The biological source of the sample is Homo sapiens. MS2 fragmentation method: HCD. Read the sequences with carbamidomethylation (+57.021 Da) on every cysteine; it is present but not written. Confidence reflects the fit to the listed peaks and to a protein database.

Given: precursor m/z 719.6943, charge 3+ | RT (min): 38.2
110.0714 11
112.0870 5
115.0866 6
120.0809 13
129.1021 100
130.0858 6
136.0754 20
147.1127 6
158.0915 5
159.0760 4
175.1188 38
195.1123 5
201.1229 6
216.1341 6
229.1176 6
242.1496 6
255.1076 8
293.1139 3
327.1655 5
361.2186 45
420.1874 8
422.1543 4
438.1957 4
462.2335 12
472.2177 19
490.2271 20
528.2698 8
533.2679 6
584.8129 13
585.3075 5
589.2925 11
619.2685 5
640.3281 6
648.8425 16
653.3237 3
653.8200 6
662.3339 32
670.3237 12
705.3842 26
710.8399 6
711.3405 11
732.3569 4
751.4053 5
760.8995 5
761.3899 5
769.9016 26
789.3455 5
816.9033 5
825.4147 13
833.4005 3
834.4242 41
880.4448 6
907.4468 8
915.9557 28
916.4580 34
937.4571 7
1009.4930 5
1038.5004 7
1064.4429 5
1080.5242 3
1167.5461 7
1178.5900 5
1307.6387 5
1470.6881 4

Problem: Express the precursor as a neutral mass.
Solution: Subtract 1.00728 from the m/z and multiply the result by 3: 2156.061 Da.

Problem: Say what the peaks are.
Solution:
ion	m/z
immonium H	110.0714
immonium R-NH3	112.0870
immonium Y	136.0754
y1-NH3	158.0915
y1	175.1188
int SK	216.1341
int LQ	242.1496
int YE	293.1139
b3	327.1655
y3	361.2186
int YEE	422.1543
a4	462.2335
b4-H2O	472.2177
b4	490.2271
y10++	528.2698
y5	533.2679
y11++	584.8129
b5	619.2685
y12-NH3++	640.3281
y12++	648.8425
y6	670.3237
y13++	705.3842
y14-H2O++	760.8995
y14-NH3++	761.3899
y14++	769.9016
y15-H2O++	825.4147
y15++	834.4242
y16-NH3++	907.4468
y16++	915.9557
y16++ isotope	916.4580
y9-NH3	937.4571
y10-NH3	1038.5004

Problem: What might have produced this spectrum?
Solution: [-17.0265]-QSKYEELQITAGRHGDSVR
Confidence in the match: 99%

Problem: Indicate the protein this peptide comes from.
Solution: Keratin, type II cytoskeletal 1 (KRT1, P04264), residues 374 to 392.